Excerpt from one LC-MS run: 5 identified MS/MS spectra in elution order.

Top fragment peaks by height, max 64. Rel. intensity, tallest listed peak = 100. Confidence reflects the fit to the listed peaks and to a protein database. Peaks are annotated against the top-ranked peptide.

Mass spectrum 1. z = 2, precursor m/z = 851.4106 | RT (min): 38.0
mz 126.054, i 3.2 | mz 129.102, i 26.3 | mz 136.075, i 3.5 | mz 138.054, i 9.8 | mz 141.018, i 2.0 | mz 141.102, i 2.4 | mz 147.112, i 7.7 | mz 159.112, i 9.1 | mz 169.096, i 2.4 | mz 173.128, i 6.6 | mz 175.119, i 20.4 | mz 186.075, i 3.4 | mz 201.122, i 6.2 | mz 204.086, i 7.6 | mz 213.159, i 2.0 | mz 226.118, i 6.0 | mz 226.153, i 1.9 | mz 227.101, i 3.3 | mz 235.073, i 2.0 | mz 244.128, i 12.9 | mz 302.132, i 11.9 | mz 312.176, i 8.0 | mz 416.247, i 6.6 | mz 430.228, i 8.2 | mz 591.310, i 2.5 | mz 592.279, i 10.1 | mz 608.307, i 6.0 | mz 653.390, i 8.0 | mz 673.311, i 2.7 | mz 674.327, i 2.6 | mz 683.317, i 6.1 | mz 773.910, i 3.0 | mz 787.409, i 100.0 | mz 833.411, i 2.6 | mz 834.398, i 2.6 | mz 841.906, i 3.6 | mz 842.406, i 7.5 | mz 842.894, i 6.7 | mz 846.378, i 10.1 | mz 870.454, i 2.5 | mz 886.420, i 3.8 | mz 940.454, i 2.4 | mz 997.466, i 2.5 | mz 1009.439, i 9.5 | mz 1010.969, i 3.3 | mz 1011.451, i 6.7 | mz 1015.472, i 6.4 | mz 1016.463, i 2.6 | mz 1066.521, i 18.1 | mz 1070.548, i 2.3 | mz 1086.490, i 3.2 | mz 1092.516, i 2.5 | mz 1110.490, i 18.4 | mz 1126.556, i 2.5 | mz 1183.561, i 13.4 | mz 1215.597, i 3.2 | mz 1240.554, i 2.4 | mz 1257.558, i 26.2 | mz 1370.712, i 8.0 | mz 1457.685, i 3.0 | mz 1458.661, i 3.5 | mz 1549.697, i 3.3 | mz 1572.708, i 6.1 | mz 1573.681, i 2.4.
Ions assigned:
136.075 → immonium Y
175.119 → y_1
226.118 → b_2-H2O
227.101 → b_2-NH3
244.128 → b_2
312.176 → y_2
591.310 → b_5
683.317 → y_5
846.378 → y_6
1009.439 → y_7
1110.490 → y_8
1257.558 → y_9
1457.685 → y_11
1572.708 → y_12
Plausible peptides:
  KDSIFTYYNQEHR via the M+1 peak: high
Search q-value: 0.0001
Source protein: Uncharacterized protein (A0A7M7TCF4)
Location: 101-113
Species: Nasonia vitripennis

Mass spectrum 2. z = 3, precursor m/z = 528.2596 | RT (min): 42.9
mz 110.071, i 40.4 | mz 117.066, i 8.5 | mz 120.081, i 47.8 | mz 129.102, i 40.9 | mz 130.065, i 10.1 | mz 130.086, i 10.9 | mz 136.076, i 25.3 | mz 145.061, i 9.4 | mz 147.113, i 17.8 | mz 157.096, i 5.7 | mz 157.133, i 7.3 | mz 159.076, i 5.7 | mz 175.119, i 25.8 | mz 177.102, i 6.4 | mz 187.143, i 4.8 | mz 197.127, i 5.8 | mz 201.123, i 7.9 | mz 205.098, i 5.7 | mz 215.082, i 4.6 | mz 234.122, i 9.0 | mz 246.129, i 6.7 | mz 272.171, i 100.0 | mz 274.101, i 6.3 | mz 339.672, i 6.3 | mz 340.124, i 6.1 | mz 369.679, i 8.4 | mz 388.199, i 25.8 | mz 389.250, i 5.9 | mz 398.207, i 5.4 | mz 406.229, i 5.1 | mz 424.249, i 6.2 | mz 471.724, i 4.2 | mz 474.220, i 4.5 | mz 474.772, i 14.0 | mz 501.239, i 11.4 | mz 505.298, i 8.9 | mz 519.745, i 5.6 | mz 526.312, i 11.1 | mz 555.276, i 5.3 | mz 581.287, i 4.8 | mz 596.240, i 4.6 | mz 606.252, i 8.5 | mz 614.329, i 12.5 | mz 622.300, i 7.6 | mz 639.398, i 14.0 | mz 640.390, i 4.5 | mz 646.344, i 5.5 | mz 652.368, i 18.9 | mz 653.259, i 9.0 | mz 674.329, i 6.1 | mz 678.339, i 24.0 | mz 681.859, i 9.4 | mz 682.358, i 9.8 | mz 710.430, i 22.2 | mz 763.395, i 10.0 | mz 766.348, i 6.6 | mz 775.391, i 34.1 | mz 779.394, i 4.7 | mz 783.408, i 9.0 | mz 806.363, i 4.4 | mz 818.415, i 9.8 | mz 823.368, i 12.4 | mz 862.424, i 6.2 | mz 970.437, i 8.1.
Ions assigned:
120.081 → immonium F
175.119 → y_1
339.672 → y_5++
388.199 → y_6++
581.287 → y_4
606.252 → b_5
678.339 → y_5
775.391 → y_6
806.363 → b_7
862.424 → y_7
Plausible peptides:
  M(+15.99)KDSQLSPPC(+57.02)FVR via the M+2 peak: high
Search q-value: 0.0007

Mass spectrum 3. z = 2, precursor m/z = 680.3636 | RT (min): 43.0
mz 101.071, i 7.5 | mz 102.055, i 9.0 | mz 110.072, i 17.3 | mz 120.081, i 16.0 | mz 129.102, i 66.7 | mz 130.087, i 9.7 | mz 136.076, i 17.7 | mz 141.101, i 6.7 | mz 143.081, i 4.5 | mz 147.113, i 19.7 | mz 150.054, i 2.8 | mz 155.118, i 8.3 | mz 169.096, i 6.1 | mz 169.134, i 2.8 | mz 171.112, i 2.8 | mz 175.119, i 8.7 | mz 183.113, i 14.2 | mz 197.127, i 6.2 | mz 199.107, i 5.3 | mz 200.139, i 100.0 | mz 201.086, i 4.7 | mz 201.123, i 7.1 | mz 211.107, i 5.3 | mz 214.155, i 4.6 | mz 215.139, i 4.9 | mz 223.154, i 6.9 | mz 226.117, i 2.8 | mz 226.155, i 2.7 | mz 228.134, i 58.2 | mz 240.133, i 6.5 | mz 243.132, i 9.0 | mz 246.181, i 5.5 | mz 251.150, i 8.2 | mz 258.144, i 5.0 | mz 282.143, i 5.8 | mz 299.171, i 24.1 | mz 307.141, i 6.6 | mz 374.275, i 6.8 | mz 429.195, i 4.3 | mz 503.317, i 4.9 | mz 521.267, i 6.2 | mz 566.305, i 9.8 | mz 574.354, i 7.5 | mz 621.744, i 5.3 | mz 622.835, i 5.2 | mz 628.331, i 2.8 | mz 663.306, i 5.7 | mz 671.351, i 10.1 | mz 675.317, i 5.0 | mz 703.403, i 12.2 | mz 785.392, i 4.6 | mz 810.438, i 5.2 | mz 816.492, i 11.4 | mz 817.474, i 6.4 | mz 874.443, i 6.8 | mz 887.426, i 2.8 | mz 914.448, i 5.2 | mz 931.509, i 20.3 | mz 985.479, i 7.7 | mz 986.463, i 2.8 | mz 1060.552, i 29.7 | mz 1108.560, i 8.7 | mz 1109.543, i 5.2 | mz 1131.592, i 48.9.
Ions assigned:
102.055 → immonium E
129.102 → y_1-H2O
130.087 → y_1-NH3
147.113 → y_1
200.139 → a_2
201.086 → internal AE
211.107 → b_2-NH3
215.139 → internal IE-CO
228.134 → b_2
240.133 → internal EK-H2O
243.132 → internal IE
246.181 → y_2
258.144 → internal EK
282.143 → b_3-NH3
299.171 → b_3
374.275 → y_3
429.195 → internal LAED
503.317 → y_4
566.305 → y_10++
574.354 → y_5
622.835 → y_11++
671.351 → precursor-NH3++
703.403 → y_6
816.492 → y_7
931.509 → y_8
1060.552 → y_9
1131.592 → y_10
Plausible peptides:
  NLAEDIEAEKVK via the M+1 peak: high
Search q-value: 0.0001
Source protein: Tr-type G domain-containing protein (A0A7M7Q893)
Location: 703-714
Species: Nasonia vitripennis

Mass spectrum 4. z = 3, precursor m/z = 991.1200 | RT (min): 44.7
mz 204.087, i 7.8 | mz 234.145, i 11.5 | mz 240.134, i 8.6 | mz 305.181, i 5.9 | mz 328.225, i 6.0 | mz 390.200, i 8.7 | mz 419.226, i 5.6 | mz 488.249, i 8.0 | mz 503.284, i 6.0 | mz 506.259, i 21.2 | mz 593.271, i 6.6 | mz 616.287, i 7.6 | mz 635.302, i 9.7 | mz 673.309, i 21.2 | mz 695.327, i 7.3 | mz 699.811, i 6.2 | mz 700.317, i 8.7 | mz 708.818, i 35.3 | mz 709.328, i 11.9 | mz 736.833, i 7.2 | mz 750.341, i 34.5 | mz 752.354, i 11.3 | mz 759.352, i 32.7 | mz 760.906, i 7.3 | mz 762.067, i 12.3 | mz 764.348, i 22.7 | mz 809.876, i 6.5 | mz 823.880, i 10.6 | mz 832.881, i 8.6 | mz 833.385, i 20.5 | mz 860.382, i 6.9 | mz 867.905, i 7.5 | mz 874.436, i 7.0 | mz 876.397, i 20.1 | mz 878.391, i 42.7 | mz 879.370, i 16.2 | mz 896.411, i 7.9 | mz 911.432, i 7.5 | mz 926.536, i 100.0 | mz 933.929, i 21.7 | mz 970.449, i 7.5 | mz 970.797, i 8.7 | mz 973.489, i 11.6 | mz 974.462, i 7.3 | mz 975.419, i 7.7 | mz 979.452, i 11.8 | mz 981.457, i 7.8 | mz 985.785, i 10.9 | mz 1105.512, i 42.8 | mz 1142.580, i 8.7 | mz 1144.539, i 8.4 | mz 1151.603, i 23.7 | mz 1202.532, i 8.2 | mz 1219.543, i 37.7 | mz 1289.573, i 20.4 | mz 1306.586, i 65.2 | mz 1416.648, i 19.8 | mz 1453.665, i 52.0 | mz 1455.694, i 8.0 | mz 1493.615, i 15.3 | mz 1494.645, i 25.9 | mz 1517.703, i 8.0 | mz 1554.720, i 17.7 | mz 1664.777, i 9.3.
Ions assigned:
234.145 → y_2
240.134 → b_2-H2O
305.181 → y_3
419.226 → y_4
488.249 → y_5-H2O
506.259 → y_5
616.287 → b_11++
635.302 → y_6
673.309 → b_12++
699.811 → b_13-H2O++
700.317 → b_13-NH3++
708.818 → b_13++
750.341 → b_14-H2O++
752.354 → b_6
759.352 → b_14++
764.348 → y_7
823.880 → b_15-H2O++
832.881 → b_15++
833.385 → b_15++ M+1
860.382 → y_8-H2O
876.397 → b_16++
878.391 → y_8
879.370 → b_8-NH3
896.411 → b_8
975.419 → y_9-NH3
979.452 → b_9-H2O
981.457 → b_18-NH3++
1105.512 → y_10
1144.539 → b_10
1202.532 → y_11-NH3
1219.543 → y_11
1289.573 → y_12-NH3
1306.586 → y_12
1416.648 → b_13
1453.665 → y_13
1517.703 → b_14
1554.720 → y_14
1664.777 → b_15
Plausible peptides:
  KEEIDHGSTFSNATFSNLNNEESNASK via the M+1 peak: high
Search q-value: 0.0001
Source protein: protein acetyllysine N-acetyltransferase (100113582, A0A7M7QQM5)
Location: 349-375
Species: Nasonia vitripennis

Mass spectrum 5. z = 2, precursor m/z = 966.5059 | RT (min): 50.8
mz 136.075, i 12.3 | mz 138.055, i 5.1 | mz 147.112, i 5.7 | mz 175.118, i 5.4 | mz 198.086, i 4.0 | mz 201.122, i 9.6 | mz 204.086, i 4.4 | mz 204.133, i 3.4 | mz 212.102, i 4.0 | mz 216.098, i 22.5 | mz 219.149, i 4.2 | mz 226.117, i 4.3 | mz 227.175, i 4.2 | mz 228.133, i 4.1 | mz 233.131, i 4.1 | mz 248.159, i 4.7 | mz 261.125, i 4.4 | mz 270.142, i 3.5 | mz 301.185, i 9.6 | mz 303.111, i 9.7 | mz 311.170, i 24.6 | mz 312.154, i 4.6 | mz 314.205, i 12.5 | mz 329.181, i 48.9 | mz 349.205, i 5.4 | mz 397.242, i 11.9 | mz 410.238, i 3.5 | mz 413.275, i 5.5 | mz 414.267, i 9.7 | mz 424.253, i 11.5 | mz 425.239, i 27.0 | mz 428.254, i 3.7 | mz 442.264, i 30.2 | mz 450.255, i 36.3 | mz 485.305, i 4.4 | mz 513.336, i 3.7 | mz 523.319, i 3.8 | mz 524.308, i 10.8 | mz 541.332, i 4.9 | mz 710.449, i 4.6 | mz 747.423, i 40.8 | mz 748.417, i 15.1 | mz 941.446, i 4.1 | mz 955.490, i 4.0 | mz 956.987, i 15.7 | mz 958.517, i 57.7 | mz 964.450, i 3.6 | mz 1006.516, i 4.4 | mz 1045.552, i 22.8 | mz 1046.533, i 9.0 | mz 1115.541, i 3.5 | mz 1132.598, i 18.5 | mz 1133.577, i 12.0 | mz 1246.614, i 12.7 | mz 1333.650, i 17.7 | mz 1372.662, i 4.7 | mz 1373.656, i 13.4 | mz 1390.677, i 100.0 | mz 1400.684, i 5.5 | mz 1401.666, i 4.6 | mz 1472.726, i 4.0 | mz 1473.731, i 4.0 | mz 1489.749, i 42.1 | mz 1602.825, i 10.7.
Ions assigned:
147.112 → y_1
198.086 → b_2-H2O
201.122 → internal SL
212.102 → internal PN
216.098 → b_2
227.175 → internal LL
248.159 → y_2
301.185 → a_3
311.170 → b_3-H2O
312.154 → b_3-NH3
314.205 → internal SLL
329.181 → b_3
349.205 → y_3
413.275 → internal SLLV
414.267 → a_4
424.253 → b_4-H2O
425.239 → b_4-NH3
442.264 → b_4
450.255 → y_4
513.336 → a_5
523.319 → b_5-H2O
524.308 → b_5-NH3
541.332 → b_5
747.423 → y_7
955.490 → b_10-H2O
958.517 → y_9
1045.552 → y_10
1115.541 → y_11-NH3
1246.614 → y_12
1333.650 → y_13
1372.662 → y_14-H2O
1373.656 → y_14-NH3
1390.677 → y_14
1472.726 → y_15-NH3
1473.731 → y_15-NH3 M+1
1489.749 → y_15
1602.825 → y_16
Plausible peptides:
  QSLLVGSNSSPNPSITTTK via the M+1 peak: high
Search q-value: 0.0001

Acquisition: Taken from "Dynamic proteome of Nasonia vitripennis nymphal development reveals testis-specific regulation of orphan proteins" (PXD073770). Sample from Nasonia vitripennis. Cleavage enzyme: trypsin. Measurements were performed with Q Exactive HF as the instrument.